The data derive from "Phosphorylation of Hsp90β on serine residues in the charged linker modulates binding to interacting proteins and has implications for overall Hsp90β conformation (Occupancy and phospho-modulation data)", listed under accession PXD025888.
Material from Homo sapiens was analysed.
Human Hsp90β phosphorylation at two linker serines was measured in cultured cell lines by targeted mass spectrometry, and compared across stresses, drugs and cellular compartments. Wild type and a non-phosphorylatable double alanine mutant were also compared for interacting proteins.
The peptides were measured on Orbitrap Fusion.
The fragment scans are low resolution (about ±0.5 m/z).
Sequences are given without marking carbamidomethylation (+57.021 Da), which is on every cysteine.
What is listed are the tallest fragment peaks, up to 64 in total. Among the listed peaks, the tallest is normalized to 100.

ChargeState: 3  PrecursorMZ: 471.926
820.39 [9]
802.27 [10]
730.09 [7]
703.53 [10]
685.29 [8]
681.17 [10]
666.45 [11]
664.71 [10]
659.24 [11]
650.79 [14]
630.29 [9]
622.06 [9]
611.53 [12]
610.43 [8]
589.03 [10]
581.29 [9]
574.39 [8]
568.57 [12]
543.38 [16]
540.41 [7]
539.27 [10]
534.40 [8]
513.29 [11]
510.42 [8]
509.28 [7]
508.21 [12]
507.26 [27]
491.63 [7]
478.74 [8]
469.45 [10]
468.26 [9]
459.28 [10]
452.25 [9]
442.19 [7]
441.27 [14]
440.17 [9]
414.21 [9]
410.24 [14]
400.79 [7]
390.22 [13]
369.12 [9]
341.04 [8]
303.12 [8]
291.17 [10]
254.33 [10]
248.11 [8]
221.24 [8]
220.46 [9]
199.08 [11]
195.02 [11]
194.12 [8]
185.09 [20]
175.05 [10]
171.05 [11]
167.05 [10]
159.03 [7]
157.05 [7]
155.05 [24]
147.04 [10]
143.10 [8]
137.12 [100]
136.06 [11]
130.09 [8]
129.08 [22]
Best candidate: LGASEK[Label:13C(6)15N(2)]DAEDVK[Label:13C(6)15N(2)]K[Label:13C(6)15N(2)]
Certainty: 0.99
Theoretical neutral mass: 1412.7573 Da
Protein: Serine/threonine-protein kinase N2 (PKN2, Q16513)
Observed mass: 1412.756 Da
Residues the ladder does not order: A3-S4, D7-D10
Peak labels:
* 137.12 = y1-H2O
* 155.05 = y1
* 543.38 = y9(2+)
* 650.79 = y12(2+)
* 390.22 = y3
* 171.05 = b2
* 291.17 = y2
* 630.29 = b12(2+)
* 820.39 = y7
* 440.17 = b5-H2O
* 143.10 = a2
* 478.74 = y8(2+)
* 534.40 = y9-H2O(2+)